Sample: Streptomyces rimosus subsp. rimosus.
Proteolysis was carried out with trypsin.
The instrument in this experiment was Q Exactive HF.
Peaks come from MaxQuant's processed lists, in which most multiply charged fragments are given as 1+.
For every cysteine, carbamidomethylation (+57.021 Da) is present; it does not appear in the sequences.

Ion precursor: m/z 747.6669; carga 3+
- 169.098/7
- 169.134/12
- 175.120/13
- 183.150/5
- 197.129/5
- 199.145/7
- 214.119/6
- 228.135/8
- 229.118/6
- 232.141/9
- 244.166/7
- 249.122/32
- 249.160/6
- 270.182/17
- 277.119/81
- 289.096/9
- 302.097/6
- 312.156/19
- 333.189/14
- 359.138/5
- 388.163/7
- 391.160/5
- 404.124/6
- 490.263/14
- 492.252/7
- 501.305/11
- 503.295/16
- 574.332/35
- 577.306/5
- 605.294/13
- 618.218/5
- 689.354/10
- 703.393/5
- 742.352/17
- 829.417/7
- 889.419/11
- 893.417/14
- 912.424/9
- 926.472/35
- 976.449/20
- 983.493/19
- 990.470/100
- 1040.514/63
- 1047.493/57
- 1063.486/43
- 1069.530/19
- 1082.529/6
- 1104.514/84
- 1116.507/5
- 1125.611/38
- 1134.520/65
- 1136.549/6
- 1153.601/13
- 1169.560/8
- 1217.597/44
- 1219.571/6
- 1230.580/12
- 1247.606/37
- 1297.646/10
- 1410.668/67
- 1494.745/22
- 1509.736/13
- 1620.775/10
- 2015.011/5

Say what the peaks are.
175.120 -> y1 | 214.119 -> b3 | 302.097 -> internal ADD | 388.163 -> internal CQV | 404.124 -> internal DCQ | 490.263 -> y4 | 605.294 -> y5 | 742.352 -> y6 | 889.419 -> y7 | 976.449 -> y8 | 1063.486 -> y9 | 1116.507 -> y10-H2O | 1134.520 -> y10 | 1230.580 -> y11-NH3 | 1247.606 -> y11 | 1410.668 -> y12 | 1509.736 -> y13 | 1620.775 -> y14-NH3

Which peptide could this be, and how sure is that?
AAADDCQVYLASSFHDSVER [99%]

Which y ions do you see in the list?
y1, y4, y5, y6, y7, y8, y9, y10, y11, y12 and y13.